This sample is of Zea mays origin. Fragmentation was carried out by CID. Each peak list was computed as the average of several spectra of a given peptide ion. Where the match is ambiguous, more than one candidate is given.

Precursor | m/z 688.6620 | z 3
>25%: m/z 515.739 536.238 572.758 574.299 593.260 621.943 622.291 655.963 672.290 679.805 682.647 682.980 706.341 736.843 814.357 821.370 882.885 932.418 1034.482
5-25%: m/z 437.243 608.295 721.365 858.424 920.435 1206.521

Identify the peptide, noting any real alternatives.
VTVHHFHGN(+0.98)NVDLGTAC(+57.02)GK
Posterior probability: 0.95

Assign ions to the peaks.
y8: 821.370
y6: 593.260
b11^2: 622.291
precursor-17^3: 682.980
b12^2: 679.805
y7: 706.341
b10^2: 572.758
b9^2: 515.739
precursor-18^3: 682.647
y17^2: 932.418
y15^2: 814.357
y16^2: 882.885
y17^3: 621.943
y10: 1034.482
y5: 536.238
b5: 574.299
y13^2: 672.290
b6: 721.365
b7: 858.424
y9: 920.435
b4: 437.243
y12: 1206.521